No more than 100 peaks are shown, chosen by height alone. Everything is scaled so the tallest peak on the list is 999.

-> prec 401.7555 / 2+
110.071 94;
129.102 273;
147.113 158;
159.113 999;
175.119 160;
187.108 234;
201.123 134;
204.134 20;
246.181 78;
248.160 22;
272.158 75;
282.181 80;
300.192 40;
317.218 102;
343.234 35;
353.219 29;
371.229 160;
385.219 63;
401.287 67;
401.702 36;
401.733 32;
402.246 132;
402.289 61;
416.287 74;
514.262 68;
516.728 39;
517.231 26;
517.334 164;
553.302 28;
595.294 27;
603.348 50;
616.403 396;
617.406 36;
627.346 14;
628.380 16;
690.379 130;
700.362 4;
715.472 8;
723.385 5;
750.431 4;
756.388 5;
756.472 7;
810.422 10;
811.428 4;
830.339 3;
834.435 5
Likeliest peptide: SVVTVAVK
Confidence in the match: 0.99
Modifications: none
Precursor mass error: +0.6 ppm
Share of listed intensity explained: 70%
Bond coverage: 7 of 7
Source protein: Zinc finger protein 638 (ZNF638, Q14966)
Organism: Homo sapiens
Order not fixed by the main ion series: none
Peak assignments:
129.102 → y1-H2O+
147.113 → y1+
159.113 → a2+
187.108 → b2+
201.123 → internal VT
246.181 → y2+
272.158 → internal TVA
300.192 → y3-NH3+
317.218 → y3+
371.229 → internal VTVA
416.287 → y4+
517.334 → y5+
616.403 → y6+
617.406 → y6+ isotope
715.472 → y7+

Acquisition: The sample derives from Homo sapiens. The peptides result from digestion with trypsin. How were the ions fragmented? By HCD.